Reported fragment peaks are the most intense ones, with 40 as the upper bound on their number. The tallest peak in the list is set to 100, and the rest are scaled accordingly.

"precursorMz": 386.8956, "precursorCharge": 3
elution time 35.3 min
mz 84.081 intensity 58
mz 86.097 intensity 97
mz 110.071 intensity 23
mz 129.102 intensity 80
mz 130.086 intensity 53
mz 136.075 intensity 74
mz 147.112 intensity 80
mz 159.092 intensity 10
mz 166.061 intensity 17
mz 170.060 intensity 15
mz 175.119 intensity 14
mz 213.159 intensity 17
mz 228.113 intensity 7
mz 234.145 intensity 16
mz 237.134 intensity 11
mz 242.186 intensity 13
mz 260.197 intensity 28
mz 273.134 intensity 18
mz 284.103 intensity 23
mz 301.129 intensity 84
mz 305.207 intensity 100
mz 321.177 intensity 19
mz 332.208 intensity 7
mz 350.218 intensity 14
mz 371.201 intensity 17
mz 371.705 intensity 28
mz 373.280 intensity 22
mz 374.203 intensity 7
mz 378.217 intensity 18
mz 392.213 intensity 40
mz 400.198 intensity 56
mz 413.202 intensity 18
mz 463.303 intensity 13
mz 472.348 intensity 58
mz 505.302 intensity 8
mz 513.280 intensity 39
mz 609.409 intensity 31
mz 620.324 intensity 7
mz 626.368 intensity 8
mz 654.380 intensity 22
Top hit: KLPLSDIASSK (0.99)
Modifications: none
Chemical formula: C51H91N13O17
Theoretical neutral mass: 1157.6656 Da
Backbone bonds with an ion: 7 of 10
Observed mass: 1157.665 Da
Annotation: {"147.112": "y1", "234.145": "y2", "321.177": "y3", "392.213": "y4", "505.302": "y5", "620.324": "y6", "242.186": "b2", "654.380": "b6", "129.102": "y1-H2O", "130.086": "y1-NH3", "374.203": "y4-H2O", "413.202": "int. PLSD", "84.081": "Imm-K-NH3", "86.097": "Imm-L/I"}

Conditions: In terms of species, the sample is from Maribacter sp. MAR_2009_72. The study asks how particle-associated Maribacter strains degrade laminarin without a canonical polysaccharide utilization locus. Maribacter sp. MAR_2009_72 was grown on limiting casamino acids alone or with added laminarin, glucose or galactose, in triplicate cultures, and whole-cell proteomes were compared. Digest: trypsin. Data were collected with HCD fragmentation on Q Exactive HF.